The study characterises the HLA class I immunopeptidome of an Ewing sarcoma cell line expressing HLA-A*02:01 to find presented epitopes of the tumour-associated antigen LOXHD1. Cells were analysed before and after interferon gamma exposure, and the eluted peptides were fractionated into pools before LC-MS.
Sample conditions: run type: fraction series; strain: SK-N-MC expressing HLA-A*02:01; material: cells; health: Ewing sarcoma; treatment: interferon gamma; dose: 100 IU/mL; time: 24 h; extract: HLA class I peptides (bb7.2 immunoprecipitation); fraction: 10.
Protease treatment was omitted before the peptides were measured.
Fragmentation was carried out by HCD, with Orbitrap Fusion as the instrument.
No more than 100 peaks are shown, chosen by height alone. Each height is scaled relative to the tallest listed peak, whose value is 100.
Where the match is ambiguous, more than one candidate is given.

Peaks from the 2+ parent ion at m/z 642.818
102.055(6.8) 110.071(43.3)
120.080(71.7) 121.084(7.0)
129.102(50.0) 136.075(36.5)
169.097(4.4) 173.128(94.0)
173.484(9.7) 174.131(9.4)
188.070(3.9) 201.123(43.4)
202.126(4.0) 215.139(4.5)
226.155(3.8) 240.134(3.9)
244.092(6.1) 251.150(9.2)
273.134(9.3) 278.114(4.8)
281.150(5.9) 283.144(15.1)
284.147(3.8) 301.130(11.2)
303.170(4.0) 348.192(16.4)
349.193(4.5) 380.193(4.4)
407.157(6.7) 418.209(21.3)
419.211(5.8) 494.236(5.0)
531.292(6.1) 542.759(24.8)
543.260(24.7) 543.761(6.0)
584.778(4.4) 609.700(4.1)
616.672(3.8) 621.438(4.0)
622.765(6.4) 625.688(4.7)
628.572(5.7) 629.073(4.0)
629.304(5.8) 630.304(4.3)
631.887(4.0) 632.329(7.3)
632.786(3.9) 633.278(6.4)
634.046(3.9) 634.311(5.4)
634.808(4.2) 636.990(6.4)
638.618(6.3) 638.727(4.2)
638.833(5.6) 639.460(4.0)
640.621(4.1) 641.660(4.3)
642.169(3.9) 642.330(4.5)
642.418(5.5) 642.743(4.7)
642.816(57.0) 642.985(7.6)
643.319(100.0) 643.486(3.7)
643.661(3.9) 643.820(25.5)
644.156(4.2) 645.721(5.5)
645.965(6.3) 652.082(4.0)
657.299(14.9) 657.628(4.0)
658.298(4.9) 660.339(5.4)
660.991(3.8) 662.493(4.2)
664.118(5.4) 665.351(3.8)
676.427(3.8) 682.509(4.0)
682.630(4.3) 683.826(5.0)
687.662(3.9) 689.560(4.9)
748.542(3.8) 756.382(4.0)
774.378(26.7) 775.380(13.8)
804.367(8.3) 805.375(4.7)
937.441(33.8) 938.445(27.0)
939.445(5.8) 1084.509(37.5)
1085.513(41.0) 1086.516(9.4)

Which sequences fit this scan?
SLFYNELHYV (high, 99%)

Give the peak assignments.
imm. E (102.055); imm. H (110.071); imm. F (120.080); imm. F isotope (121.084); imm. Y (136.075); a2 (173.128); a2 isotope (174.131); b2 (201.123); b2 isotope (202.126); internal NE (244.092); internal LH (251.150); internal HY-CO (273.134); internal YN (278.114); y2 (281.150); internal HY (301.130); b3 (348.192); b3 isotope (349.193); internal ELH (380.193); internal YNE (407.157); y3 (418.209); y3 isotope (419.211); b8-NH3^2+ (494.236); y4 (531.292); y8^2+ (542.759); y8^2+ isotope (543.260); y8^2+ 2nd isotope (543.761); precursor^2+ (642.816); y5 (660.339); y6 (774.378); y6 isotope (775.380); y7 (937.441); y7 isotope (938.445); y7 2nd isotope (939.445); y8 (1084.509); y8 isotope (1085.513); y8 2nd isotope (1086.516)

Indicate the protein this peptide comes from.
Formin-like protein 2 (FMNL2, Q96PY5), residues 879 to 888.

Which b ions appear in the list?
b2 and b3.